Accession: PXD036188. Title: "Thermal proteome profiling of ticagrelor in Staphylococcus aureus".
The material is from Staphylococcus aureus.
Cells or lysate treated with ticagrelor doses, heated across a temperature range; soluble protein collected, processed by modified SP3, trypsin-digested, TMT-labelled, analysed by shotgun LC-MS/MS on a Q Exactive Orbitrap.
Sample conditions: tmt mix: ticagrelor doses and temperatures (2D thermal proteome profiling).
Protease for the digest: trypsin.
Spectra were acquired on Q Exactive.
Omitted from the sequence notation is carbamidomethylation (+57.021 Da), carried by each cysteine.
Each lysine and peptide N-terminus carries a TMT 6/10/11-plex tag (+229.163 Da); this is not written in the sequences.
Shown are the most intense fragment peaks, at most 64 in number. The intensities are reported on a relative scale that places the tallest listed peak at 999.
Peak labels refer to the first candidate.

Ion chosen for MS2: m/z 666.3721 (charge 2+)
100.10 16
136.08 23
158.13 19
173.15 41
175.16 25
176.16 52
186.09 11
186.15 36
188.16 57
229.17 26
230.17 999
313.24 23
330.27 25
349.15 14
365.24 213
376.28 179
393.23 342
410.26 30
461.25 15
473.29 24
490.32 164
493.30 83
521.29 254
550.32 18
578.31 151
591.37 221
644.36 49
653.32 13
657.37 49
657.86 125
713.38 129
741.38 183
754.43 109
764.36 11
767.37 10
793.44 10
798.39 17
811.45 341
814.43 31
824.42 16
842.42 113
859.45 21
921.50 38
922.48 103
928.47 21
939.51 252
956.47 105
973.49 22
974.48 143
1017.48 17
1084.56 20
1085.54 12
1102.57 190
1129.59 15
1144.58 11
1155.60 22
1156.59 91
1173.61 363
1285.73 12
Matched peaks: 376.28: y1+ +K, 490.32: y2+ +N, 591.37: y3+ +T, 754.43: y4+ +Y, 811.45: y5+ +G, 939.51: y6+ +Q, 393.23: b1+ +Y, 521.29: b2+ +Q, 578.31: b3+ +G, 741.38: b4+ +Y, 842.42: b5+ +T, 956.47: b6+ +N, 473.29: y2-NH3+, 793.44: y5-H2O+, 921.50: y6-H2O+, 922.48: y6-NH3+, 461.25: y6-H2O++, 824.42: b5-H2O+, 365.24: a1+, 493.30: a2+, 550.32: a3+, 713.38: a4+, 814.43: a5+, 928.47: a6+, 657.37: precursor-H2O++, 657.86: precursor-NH3++, 186.09: int QG, 349.15: int QGY, 136.08: imm(Y), 230.17: tag ion
Best hit: YQGYTNK, probability 0.99
Formula: C55[13C]8H96N12[15N]2O17 | Calculated mass: 1330.7287 Da | Precursor mass error: +0.7 ppm | Matched intensity: 76% | Bond coverage: 6 of 6 | Protein: Large ribosomal subunit protein uL23 (rplW, Q99S23) | Residues: 68-74 | Taxon: Staphylococcus aureus | Measured neutral mass: 1330.730 Da